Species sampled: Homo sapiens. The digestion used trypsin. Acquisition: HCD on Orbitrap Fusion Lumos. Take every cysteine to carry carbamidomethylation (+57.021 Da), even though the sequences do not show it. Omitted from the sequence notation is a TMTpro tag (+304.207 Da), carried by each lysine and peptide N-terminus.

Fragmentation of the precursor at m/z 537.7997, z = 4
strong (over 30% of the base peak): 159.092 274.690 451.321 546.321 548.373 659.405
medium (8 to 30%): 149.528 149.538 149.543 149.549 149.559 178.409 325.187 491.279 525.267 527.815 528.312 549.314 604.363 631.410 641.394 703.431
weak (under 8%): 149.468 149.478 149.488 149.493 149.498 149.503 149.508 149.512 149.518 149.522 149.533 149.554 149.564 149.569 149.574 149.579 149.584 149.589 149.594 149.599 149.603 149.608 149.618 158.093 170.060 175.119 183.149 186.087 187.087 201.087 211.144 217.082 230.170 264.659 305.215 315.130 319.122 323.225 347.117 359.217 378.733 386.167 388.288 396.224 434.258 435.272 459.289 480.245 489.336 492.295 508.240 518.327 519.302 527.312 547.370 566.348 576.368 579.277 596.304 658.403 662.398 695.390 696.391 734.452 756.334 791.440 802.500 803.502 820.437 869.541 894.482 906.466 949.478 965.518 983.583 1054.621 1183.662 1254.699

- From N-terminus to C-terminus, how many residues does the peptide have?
  The peptide is 14 residues long.

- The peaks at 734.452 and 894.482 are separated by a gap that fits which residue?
  A residue mass of 160.031, that of cysteine (C) with carbamidomethylation, matches the observed gap of 160.030.

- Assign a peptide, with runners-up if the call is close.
  PGSLPLNAEACWPK - 99%

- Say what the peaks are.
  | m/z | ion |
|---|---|
| 451.321 | y1 |
| 548.373 | y2 |
| 274.690 | y2++ |
| 734.452 | y3 |
| 894.482 | y4 |
| 965.518 | y5 |
| 459.289 | b2 |
| 546.321 | b3 |
| 659.405 | b4 |
| 869.541 | b6 |
| 983.583 | b7 |
| 1054.621 | b8 |
| 1183.662 | b9 |
| 1254.699 | b10 |
| 359.217 | y3-NH3++ |
| 528.312 | b3-H2O |
| 641.394 | b4-H2O |
| 518.327 | a3 |
| 631.410 | a4 |
| 158.093 | internal NA-CO |
| 183.149 | internal LP-CO |
| 186.087 | internal NA |
| 201.087 | internal AE |
| 211.144 | internal LP |
| 315.130 | internal NAE |
| 319.122 | internal CW-CO |
| 325.187 | internal PLN |
| 347.117 | internal CW |
| 386.167 | internal NAEA |
| 396.224 | internal PLNA |
| 525.267 | internal PLNAE |
| 596.304 | internal PLNAEA |
| 159.092 | imm. W |
| 305.215 | whole tag |

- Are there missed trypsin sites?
  None present.